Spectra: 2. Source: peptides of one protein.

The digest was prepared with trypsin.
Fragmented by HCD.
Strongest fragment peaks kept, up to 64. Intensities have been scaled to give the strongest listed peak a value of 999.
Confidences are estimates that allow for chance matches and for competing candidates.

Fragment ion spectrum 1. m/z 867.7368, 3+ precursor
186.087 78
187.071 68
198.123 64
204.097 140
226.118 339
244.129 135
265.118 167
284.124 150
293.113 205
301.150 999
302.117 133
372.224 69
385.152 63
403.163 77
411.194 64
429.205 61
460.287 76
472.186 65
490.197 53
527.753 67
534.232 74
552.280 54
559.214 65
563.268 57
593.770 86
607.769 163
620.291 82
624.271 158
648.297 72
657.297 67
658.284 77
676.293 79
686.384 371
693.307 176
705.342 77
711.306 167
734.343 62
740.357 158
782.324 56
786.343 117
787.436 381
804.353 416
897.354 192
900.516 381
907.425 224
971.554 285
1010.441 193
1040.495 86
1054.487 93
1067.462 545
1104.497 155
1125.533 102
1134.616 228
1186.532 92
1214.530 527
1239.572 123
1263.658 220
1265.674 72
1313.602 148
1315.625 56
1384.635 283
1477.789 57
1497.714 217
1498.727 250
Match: VSVHEDDDIGFVALPGM(ox)TSSVQPQG
ID confidence: 85%
Competing matches: anything else (15%)
Marked peaks:
186.087 → y2-18
187.071 → y2-17
198.123 → internal-QP-28
204.097 → y2
226.118 → internal-QP
284.124 → y3-17
301.150 → y3
302.117 → internal-PGM(ox)
403.163 → internal-PGM(ox)T
429.205 → y4
490.197 → internal-PGM(ox)TS
534.232 → b10(2+)
552.280 → b5
607.769 → b11(2+)
648.297 → b12-18(2+)
657.297 → b12(2+)
740.357 → b14-18(2+)
782.324 → b7
897.354 → b8
1010.441 → b9
1040.495 → y11-64
1067.462 → b10
1104.497 → y11
1186.532 → a11
1214.530 → b11
1313.602 → b12
1384.635 → b13
1497.714 → b14
1498.727 → b14 isotope

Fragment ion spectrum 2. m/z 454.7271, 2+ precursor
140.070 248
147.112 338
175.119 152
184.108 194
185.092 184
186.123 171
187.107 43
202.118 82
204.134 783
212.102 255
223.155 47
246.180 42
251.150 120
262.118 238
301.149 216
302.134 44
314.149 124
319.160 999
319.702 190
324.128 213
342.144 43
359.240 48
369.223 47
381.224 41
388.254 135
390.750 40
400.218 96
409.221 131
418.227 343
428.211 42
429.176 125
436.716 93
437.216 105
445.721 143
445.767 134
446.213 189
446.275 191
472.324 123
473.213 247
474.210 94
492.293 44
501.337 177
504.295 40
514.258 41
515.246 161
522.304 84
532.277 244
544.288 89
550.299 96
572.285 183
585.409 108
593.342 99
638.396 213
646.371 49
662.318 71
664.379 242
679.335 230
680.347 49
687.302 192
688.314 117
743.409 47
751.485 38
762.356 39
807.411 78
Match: QTFNVN(deam)GK
ID confidence: 99%
Marked peaks:
147.112 → y1
186.123 → y2-18
187.107 → y2-17
202.118 → a2
204.134 → y2
212.102 → b2-18
262.118 → internal-FN
301.149 → y3-18
302.134 → y3-17
319.160 → y3
400.218 → y4-18
418.227 → y4
445.721 → parent-18(2+)
446.213 → parent-17(2+)
473.213 → b4-18
515.246 → y5-17
532.277 → y5
572.285 → b5-18
662.318 → y6-17
679.335 → y6
687.302 → b6-18
762.356 → b7

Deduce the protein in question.
DNA-directed RNA polymerase subunit beta' (rpoC, Q6MJ10, Bdellovibrio bacteriovorus).

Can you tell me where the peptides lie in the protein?
QTFNVNGK (691-698), VSVHEDDDIGFVALPGMTSSVQPQG (1351-1375).

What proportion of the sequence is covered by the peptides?
2% (33 of 1375 residues).